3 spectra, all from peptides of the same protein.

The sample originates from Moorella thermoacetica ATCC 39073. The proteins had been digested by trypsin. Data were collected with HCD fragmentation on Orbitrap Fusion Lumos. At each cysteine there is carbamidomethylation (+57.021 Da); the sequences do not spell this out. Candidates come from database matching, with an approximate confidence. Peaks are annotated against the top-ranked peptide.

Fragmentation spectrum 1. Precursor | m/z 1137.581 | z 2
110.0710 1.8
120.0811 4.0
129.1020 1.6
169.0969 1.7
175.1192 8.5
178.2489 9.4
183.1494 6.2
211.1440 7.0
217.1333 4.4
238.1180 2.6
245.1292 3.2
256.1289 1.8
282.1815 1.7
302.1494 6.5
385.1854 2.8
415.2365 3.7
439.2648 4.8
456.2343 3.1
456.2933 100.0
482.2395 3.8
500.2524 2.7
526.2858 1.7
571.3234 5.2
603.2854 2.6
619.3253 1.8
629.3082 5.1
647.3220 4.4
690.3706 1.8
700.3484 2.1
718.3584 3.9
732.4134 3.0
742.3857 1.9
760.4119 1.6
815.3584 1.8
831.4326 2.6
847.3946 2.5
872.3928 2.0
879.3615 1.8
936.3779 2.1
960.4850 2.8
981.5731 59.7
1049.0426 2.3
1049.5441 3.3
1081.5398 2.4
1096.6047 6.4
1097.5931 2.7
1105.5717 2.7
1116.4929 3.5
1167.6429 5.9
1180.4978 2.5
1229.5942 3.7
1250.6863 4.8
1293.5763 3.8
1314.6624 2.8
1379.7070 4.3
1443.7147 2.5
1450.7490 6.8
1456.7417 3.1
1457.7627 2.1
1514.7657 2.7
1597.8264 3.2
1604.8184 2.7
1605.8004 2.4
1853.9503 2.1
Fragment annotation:
456.2933 y4
981.5731 y9
175.1192 y1
211.1440 b2
1450.7490 y14-CH4SO
302.1494 internal PFG
1096.6047 y10
183.1494 a2
1167.6429 y11
571.3234 y5
439.2648 y4-NH3
647.3220 internal PFGPTF
217.1333 internal PF-CO
120.0811 imm(F)
1293.5763 b12
415.2365 b4
1597.8264 y15-CH4SO
245.1292 internal PF
732.4134 a7
1314.6624 y12
960.4850 b9
1514.7657 y14
500.2524 internal PFGPT
831.4326 b8
238.1180 internal GPT-H2O
1443.7147 y13
742.3857 b7-H2O
256.1289 internal GPT
282.1815 internal PAL
526.2858 internal PSLID
169.0969 internal PA
760.4119 b7
Plausible peptides:
1. IPFGPTFAEM(ox)ADPSLIDPALR: 99%

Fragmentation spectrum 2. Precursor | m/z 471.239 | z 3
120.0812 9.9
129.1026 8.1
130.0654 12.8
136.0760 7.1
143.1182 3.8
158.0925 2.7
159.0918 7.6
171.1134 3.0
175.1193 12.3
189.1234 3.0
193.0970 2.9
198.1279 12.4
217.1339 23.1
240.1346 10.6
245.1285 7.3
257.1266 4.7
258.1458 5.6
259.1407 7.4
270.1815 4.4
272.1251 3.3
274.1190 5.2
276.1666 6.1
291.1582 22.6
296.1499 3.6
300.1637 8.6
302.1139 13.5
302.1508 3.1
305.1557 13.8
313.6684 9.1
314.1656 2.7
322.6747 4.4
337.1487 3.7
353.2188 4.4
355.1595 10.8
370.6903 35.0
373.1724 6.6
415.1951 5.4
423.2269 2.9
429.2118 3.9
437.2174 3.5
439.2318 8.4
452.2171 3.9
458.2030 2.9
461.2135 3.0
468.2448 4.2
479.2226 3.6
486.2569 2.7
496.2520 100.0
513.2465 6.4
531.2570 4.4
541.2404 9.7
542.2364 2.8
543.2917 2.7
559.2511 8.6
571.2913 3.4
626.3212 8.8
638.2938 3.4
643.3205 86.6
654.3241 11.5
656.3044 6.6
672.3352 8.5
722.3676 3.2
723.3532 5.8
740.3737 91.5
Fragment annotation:
496.2520 y4
740.3737 y6
643.3205 y5
370.6903 y6++
217.1339 internal PF-CO
302.1139 internal DW
175.1193 y1
654.3241 b5-H2O
355.1595 b3-H2O
240.1346 b2-H2O
120.0812 imm(F)
541.2404 b4-H2O
559.2511 b4
672.3352 b5
439.2318 y3
159.0918 imm(W)
259.1407 y2-NH3
245.1285 internal PF
136.0760 imm(Y)
373.1724 b3
276.1666 y2
723.3532 y6-NH3
258.1458 b2
415.1951 internal DWL
274.1190 internal DW-CO
531.2570 a4
479.2226 y4-NH3
722.3676 y6-H2O
302.1508 internal PFG
158.0925 y1-NH3
543.2917 internal KDWL
Plausible peptides:
1. EKDWLPFGYTR: 99%

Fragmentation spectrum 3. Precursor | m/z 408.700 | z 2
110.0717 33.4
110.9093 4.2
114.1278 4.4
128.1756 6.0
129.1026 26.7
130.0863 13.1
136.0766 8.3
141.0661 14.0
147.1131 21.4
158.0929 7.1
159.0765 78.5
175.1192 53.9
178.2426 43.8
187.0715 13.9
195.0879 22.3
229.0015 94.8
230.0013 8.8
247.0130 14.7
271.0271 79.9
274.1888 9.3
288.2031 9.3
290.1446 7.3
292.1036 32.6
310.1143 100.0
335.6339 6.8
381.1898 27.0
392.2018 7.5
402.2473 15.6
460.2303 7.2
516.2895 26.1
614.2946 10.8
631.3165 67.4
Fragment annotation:
159.0765 a2
175.1192 y1
516.2895 y4
402.2473 y3
187.0715 b2
274.1888 y2
158.0929 y1-NH3
Plausible peptides:
1. DANNQVR: 99%

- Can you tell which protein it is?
  Pyridoxal-5'-phosphate-dependent enzyme, beta subunit (Moth_2000, Q2RGZ3).

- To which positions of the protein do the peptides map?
  IPFGPTFAEMADPSLIDPALR (5-25), DANNQVR (49-55), EKDWLPFGYTR (412-422).

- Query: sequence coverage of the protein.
  Sequence coverage: 39/452 residues, 9%.